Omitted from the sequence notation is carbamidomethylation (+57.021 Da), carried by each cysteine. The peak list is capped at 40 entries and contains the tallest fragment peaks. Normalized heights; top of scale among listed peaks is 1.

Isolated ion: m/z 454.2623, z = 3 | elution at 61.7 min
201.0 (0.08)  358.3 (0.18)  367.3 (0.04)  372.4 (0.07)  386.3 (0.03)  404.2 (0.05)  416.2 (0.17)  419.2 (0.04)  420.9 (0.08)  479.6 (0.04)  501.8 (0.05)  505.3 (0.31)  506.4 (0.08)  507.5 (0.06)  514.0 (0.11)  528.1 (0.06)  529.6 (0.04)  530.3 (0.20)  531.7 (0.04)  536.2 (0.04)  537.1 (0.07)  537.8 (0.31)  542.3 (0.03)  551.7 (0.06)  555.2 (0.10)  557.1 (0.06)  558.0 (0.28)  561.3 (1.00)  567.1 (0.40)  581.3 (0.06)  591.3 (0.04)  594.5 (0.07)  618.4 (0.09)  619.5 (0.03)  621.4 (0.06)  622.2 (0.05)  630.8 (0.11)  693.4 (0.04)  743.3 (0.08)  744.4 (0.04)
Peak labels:
  404.2 y3
  505.3 y4
  618.4 y5
  567.1 y9 2+
  416.2 y10 3+
  743.3 b6
  621.4 b10 2+
  386.3 y3-H2O
  201.0 a2 or y5-H2O 3+
  506.4 y4 13C
  619.5 y5 13C
  744.4 b6 13C
Best candidate: DLMRNLITRKT
How sure: confident, 99%
Formula: C57H105N19O17S
Theoretical neutral mass: 1359.7657 Da
Backbone bonds with an ion: 6 of 10
From protein: Biotin--protein ligase (bpl1, O14353)
Organism: Schizosaccharomyces pombe
Precursor neutral mass: 1359.765 Da
Order not shown by the fragments: M3-L6, R9-K10

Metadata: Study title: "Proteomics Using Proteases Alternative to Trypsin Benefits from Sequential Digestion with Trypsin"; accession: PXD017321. The sample originates from Schizosaccharomyces pombe OY26. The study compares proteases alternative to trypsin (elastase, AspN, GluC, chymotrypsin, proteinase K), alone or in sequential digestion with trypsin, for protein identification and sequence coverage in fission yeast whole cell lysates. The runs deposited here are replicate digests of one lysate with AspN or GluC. The sample: strain: oy26; material: whole cell lysate; extract: in-gel digest with AspN. Proteins were subjected to digestion with Asp-N. The fragmentation method was CID, and the measurements were made on LTQ Orbitrap Elite. Expect fragment mass errors of up to 0.5 m/z.